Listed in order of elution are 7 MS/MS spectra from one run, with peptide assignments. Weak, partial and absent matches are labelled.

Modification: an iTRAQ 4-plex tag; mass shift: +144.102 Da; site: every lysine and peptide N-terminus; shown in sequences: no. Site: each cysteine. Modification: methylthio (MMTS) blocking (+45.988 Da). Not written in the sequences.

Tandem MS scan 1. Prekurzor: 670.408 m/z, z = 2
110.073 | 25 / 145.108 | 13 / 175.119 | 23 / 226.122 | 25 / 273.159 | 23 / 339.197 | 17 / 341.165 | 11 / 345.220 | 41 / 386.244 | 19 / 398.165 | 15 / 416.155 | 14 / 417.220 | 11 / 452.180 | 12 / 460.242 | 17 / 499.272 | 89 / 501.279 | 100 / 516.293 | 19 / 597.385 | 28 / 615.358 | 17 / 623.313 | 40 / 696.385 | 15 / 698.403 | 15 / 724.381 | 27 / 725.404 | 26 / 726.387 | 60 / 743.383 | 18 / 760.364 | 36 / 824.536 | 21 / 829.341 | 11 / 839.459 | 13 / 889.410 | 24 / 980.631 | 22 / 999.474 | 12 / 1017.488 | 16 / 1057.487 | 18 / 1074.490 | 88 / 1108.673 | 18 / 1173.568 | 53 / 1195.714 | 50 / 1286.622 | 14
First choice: SQGVVQPIVIR 99%
Chemical formula: C57[13C]3H106N17[15N]O16
Annotation:
mz,ion
145.108,tag ion
175.119,y1
417.220,b3
516.293,b4
615.358,b5
725.404,b6-H2O
726.387,b6-NH3
824.536,y7
980.631,y9
1108.673,y10

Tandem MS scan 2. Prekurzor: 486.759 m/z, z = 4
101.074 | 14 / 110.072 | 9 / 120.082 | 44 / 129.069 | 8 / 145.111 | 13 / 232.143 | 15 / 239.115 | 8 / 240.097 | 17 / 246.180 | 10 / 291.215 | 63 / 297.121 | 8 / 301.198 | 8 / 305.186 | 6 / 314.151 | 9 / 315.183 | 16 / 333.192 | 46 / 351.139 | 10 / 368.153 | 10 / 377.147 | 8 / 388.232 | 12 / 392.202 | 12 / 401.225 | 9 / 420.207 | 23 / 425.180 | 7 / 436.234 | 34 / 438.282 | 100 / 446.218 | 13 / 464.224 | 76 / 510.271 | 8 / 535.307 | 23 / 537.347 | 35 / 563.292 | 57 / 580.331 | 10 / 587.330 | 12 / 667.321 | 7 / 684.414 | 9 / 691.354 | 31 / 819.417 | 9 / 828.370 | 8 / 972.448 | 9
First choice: STMVQQQANQFVFK 99%
Chemical formula: C81[13C]6H138N22[15N]2O24S; Organism: Acidithiobacillus ferrooxidans
Annotation:
mz,ion
120.082,imm(F)
145.111,tag ion
232.143,b1
291.215,y1
315.183,b2-H2O
333.192,b2
436.234,a3
438.282,y2
446.218,b3-H2O
464.224,b3
537.347,y3
563.292,b4
684.414,y4
691.354,b5
819.417,b6

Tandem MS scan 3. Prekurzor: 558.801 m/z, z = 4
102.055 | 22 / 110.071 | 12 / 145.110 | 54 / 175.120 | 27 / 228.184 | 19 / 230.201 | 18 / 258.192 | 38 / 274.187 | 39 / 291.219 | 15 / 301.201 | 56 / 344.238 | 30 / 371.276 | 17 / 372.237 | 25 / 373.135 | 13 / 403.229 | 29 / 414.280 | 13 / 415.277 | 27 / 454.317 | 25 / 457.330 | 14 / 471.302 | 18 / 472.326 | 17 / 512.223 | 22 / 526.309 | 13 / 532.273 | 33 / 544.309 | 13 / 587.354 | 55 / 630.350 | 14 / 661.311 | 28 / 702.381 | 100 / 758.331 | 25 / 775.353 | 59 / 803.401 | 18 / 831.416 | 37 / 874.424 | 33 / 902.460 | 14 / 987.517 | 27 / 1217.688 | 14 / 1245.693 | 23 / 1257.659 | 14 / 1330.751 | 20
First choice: LLTDDEAAKLVNEEEVR 99%
Chemical formula: C90[13C]6H162N24[15N]2O34; Organism: Acidithiobacillus ferrooxidans
Annotation:
mz,ion
102.055,imm(E)
145.110,tag ion
175.120,y1
230.201,a1
258.192,b1
274.187,y2
371.276,b2
373.135,int(NEE)
403.229,y3
415.277,int(AAK)
454.317,b3-H2O
472.326,b3
532.273,y4
587.354,b4
630.350,y9²⁺
661.311,y5
702.381,b5
758.331,y6-NH3
775.353,y6
831.416,b6
874.424,y7
902.460,b7
987.517,y8
1245.693,b9
1330.751,y10

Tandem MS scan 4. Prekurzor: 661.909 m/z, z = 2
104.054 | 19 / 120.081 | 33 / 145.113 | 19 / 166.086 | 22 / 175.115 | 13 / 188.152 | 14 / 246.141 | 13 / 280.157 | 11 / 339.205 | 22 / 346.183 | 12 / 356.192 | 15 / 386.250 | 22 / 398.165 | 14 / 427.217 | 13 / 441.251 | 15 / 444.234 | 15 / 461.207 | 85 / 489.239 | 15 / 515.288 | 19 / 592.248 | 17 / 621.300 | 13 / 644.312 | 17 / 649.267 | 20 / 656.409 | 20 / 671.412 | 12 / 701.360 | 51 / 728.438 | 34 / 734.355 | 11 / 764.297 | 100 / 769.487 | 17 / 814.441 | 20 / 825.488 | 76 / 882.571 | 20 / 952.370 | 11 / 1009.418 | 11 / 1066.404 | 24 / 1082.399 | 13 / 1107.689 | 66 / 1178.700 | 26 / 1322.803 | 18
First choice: APQLLVLAPTR 90%
Chemical formula: C58[13C]3H107N16[15N]O15; Organism: Acidithiobacillus ferrooxidans
Annotation:
mz,ion
175.115,y1
188.152,a1
356.192,y3-NH3
441.251,b3
656.409,y6
769.487,y7
882.571,y8
1107.689,y10

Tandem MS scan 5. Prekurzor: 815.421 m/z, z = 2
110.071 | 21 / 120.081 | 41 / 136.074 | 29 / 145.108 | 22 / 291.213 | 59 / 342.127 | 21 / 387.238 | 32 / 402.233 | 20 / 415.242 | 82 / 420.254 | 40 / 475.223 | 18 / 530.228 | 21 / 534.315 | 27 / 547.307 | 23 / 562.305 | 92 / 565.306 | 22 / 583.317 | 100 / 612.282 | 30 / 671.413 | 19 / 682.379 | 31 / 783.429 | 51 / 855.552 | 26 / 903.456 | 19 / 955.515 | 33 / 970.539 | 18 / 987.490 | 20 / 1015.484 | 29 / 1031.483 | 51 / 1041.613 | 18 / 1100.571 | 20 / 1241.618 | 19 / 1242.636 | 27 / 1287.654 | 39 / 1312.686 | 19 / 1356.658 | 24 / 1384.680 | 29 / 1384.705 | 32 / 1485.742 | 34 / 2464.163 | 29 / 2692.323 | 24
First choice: TPPCADALIAAGIAR 90%
Chemical formula: C67[13C]3H120N19[15N]O20S2; Organism: Acidithiobacillus ferrooxidans
Annotation:
mz,ion
145.108,tag ion
671.413,y7
855.552,y9
1041.613,y11
1287.654,y13
1384.705,b13

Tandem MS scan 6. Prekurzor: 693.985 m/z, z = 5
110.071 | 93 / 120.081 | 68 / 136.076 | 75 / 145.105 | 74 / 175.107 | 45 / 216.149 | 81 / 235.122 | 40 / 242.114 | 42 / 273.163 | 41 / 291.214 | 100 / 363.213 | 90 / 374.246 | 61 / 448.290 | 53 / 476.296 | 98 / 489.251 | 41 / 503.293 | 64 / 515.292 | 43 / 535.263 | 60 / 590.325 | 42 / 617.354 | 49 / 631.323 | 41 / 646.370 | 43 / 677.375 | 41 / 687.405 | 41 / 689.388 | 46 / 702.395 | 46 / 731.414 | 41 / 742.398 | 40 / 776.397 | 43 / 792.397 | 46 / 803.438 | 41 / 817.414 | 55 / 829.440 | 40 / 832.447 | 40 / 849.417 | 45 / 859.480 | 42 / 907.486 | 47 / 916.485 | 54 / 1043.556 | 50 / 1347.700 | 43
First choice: AFLPGSLVDVRPVRDVAYLEGKDLEM[+15.9949]K 55%
Annotation:
mz,ion
120.081,imm(F)
136.076,imm(Y)
216.149,b1
242.114,int(PGS)
291.214,y1
363.213,b2
476.296,b3
503.293,y3-CH4SO
646.370,b17³⁺

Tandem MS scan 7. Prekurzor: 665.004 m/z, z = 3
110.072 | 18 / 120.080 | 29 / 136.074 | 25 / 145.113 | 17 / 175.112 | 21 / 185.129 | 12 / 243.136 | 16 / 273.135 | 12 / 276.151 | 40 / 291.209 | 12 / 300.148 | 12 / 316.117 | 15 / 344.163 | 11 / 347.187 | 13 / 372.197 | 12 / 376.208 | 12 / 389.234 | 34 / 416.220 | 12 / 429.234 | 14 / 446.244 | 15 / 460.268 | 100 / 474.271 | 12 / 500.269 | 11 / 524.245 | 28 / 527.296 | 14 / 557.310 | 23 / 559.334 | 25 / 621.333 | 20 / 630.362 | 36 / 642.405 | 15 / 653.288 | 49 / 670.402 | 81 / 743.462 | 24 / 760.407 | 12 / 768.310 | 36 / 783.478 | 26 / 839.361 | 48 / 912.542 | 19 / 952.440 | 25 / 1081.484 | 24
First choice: MIAPILEEIADEYADR 99%
Chemical formula: C85[13C]3H141N20[15N]O29S; Organism: Acidithiobacillus ferrooxidans
Annotation:
mz,ion
136.074,imm(Y)
185.129,int(IA)
243.136,int(LE)
276.151,b1
344.163,y3-NH3
389.234,b2
460.268,b3
524.245,y4
653.288,y5
670.402,b5
768.310,y6
783.478,b6
839.361,y7
912.542,b7
952.440,y8
1081.484,y9

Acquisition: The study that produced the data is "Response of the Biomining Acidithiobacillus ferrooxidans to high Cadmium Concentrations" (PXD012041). The sample originates from Acidithiobacillus ferrooxidans ATCC 53993. Sample details: strain: ATCC 53993; material: cells; itraq mix: control (114), adapted to 100 mM CdSO4 (115), 60 min shock in 75 mM CdSO4 (116). The protein sample was treated with trypsin for digestion. What were the spectra measured on? TripleTOF 5600.